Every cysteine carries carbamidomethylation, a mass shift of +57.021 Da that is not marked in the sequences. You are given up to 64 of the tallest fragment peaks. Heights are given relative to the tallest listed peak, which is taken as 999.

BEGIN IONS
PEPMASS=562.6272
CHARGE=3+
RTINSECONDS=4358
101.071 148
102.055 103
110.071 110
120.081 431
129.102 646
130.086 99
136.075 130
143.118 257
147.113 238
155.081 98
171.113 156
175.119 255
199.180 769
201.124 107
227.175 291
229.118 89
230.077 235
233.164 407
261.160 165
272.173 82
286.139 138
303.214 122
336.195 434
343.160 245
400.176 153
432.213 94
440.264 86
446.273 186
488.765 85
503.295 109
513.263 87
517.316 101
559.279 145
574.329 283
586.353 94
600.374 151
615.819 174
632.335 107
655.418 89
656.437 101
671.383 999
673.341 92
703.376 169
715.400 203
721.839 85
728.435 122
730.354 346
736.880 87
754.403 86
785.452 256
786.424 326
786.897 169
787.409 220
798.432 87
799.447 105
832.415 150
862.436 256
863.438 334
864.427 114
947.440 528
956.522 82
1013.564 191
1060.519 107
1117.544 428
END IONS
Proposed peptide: ILNDLGIDEAEAEKR 99%
Formula: C71H120N20O27; Error: -2.0 ppm; Explained intensity: 34%; Cleavages seen: 13 of 14; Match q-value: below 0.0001; Residues whose order the peaks leave open: A12-E13
Fragment annotation: immonium E = 102.055 | y1 = 175.119 | a2 = 199.180 | b2 = 227.175 | DLG internal = 286.139 | y2 = 303.214 | LND internal = 343.160 | y4 = 503.295 | y10 2+ = 559.279 | y11 2+ = 615.819 | y5 = 632.335 | y12 2+ = 673.341 | y6 = 703.376 | y13-NH3 2+ = 721.839 | y13 2+ = 730.354 | y14 2+ = 786.897 | y7 = 832.415 | y8 = 947.440 | y9 = 1060.519 | y10 = 1117.544
Likely co-fragmented peptide: KLSGTIQGIDPGAGLTR (3+, m/z 561.99): y4 = 446.273 | y6 = 574.329 | b6 = 600.374 | y7 = 671.383 | b8 = 785.452 | y10 = 956.522 | b10 = 1013.564

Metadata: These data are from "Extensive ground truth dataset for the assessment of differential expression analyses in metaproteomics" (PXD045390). The digesting enzyme was trypsin. Run on Orbitrap Exploris 480, fragmented with HCD.